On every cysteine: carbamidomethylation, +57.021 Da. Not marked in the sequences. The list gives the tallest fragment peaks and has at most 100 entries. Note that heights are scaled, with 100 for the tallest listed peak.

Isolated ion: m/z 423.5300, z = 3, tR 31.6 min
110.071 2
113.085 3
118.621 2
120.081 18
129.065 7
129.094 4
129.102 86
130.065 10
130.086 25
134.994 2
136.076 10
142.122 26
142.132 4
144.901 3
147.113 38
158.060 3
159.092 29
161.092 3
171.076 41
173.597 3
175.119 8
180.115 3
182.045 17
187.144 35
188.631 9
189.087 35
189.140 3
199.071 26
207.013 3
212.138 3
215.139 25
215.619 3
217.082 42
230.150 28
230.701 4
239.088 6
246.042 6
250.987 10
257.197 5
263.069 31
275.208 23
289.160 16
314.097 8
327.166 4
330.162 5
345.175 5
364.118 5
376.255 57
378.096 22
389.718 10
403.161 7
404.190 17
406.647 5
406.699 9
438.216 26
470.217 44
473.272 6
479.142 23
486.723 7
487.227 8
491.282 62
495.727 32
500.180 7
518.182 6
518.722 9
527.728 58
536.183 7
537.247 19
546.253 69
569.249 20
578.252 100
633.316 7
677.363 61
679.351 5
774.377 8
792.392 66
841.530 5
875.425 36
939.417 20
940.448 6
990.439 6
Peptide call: ITDM[+15.9949]DWDTKK (prob. 90%)
Modified residues: oxidation on M4
Monoisotopic mass: 1267.5755 Da
Mass error: -5.7 ppm
Matched intensity: 77%
Bond coverage: 9 of 9
Source protein: Beta,beta-carotene 15,15'-dioxygenase (BCO1, Q9HAY6)
Order not shown by the fragments: none
Marked peaks:
129.10	y1-H2O
130.09	y1-NH3
147.11	y1
159.09	immonium W
187.14	a2
188.63	y3(2+)
189.09	int(TD-CO)
199.07	int(TD-H2O)
212.14	int(TK-H2O)
215.14	b2
217.08	int(TD)
230.15	int(TK)
257.20	y2-H2O
263.07	int(DM[+15.9949])
275.21	y2
327.17	int(DTK-H2O)
330.16	b3
345.18	int(DTK)
364.12	int(TDM[+15.9949])
376.26	y3
378.10	int(DM[+15.9949]D)
403.16	int(WDT)
438.22	y7-CH4SO(2+)
470.22	y7(2+)
473.27	y4-H2O
479.14	int(TDM[+15.9949]D)
491.28	y4
495.73	y8-CH4SO(2+)
518.72	y8-H2O(2+)
527.73	y8(2+)
546.25	y9-CH4SO(2+)
569.25	y9-H2O(2+)
578.25	y9(2+)
677.36	y5
774.38	y6-H2O
792.39	y6
875.43	y7-CH4SO
939.42	y7

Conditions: The sample was prepared from Homo sapiens. Fragmentation used: HCD.